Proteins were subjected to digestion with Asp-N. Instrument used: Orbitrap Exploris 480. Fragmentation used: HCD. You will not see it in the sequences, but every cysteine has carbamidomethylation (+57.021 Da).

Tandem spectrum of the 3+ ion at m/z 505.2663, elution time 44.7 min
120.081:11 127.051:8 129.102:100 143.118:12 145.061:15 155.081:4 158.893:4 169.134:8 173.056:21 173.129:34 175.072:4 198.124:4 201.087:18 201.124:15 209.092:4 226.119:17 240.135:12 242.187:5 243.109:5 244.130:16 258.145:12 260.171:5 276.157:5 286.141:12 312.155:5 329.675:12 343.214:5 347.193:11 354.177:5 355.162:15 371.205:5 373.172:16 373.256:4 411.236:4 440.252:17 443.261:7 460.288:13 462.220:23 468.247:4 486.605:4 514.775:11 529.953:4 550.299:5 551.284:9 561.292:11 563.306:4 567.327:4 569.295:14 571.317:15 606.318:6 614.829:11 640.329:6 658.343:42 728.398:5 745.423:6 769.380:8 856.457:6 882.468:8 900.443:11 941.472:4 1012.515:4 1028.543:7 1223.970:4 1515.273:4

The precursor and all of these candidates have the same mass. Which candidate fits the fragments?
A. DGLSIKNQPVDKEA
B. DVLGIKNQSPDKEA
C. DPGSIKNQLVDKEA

Select A (DGLSIKNQPVDKEA).

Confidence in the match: 99%
Labelled peaks: 145.061 is a2; 173.056 is b2; 173.129 is int LS-CO; 198.124 is int QP-CO; 201.087 is y2-H2O; 201.124 is int LS; 226.119 is int QP; 242.187 is int IK; 243.109 is int NQ; 244.130 is int DK; 258.145 is a3; 286.141 is b3; 312.155 is int PVD; 329.675 is y6++; 347.193 is y3; 355.162 is b4-H2O; 371.205 is int KNQ; 373.172 is b4; 440.252 is int PVDK; 443.261 is int SIKN; 462.220 is y4; 468.247 is b5-H2O; 514.775 is y9++; 561.292 is y5; 569.295 is int PVDKE; 571.317 is y10++; 606.318 is y11-NH3++; 614.829 is y11++; 640.329 is y6-H2O; 658.343 is y6; 728.398 is b7; 769.380 is y7-NH3; 856.457 is b8; 900.443 is y8; 1028.543 is y9